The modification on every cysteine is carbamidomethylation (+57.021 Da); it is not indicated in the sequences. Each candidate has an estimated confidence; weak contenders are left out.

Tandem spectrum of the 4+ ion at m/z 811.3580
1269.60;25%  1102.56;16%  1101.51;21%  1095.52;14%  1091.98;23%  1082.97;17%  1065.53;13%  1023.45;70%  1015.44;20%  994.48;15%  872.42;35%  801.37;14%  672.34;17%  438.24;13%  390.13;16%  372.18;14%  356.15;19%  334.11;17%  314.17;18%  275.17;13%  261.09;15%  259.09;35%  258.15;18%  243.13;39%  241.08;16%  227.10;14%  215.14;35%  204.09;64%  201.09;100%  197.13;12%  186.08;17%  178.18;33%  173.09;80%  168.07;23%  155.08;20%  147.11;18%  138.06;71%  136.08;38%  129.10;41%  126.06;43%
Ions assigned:
147.11	y1 +K
275.17	y2 +Q
438.24	y3 +Y
672.34	y5 +SF
801.37	y6 +E
872.42	y7 +A
1023.45	y17^2
1091.98	y18^2 +H
201.09	b2 +AE
314.17	b3 +L
129.10	y1-18
258.15	y2-17
1082.97	y18-18^2
173.09	a2
215.14	internal EL-28
241.08	internal EE-18
243.13	internal EL
259.09	internal EE
261.09	internal EM
372.18	internal ELE
390.13	internal EEM
136.08	immonium Y
Match: AELEEMEEVHPSDEEEEETKAESFYQK, probability 90%
Modifications: none; Elemental formula: C137H204N32O57S; Theoretical neutral mass: 3241.3769 Da; Mass error: +8.0 ppm; Share of listed intensity explained: 60%; Bonds covered: 10 of 26; Source protein: Microtubule-associated protein 1A (Map1a, Q9QYR6); Residues the ladder does not order: A1-E2, E4-V9, P11-K20, S23-F24

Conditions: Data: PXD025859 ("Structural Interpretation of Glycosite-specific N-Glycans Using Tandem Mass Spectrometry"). Sample conditions: organism: Mus musculus; material: brain; treatment: untreated; extract: MAX glycopeptide enrichment. The digestion used trypsin. The instrument was Orbitrap Fusion Lumos, and the fragmentation method was HCD.